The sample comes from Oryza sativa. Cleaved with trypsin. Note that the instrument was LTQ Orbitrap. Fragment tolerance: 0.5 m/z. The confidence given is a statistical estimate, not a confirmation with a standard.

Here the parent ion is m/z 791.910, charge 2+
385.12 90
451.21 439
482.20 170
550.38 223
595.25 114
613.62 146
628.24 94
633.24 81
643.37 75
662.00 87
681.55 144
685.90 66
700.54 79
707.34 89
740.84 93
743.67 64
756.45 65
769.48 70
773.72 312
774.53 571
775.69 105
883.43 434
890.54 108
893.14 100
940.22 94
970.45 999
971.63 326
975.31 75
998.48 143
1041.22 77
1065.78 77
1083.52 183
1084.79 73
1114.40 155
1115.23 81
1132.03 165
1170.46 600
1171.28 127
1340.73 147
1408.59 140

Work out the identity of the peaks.
y3 +YIR 451.21
y4 +V 550.38
y5 +M 681.55
y7 +SD 883.43
y8 +S 970.45
y9 +L 1083.52
y10 +S 1170.46
y12 +GL 1340.73
b6 613.62
b7 +S 700.54
b13 1408.59
y12-H2O++ 662.00
b5-H2O 482.20
b6-H2O 595.25
b8-H2O 769.48
b11-H2O 1114.40
a4 385.12
y8 13C 971.63
b11-H2O 13C 1115.23
y10 13C 1171.28

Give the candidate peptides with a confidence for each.
LEGLSLSSDMVYIR, secure

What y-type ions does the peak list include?
y3, y4, y5, y7, y8, y9, y10 and y12.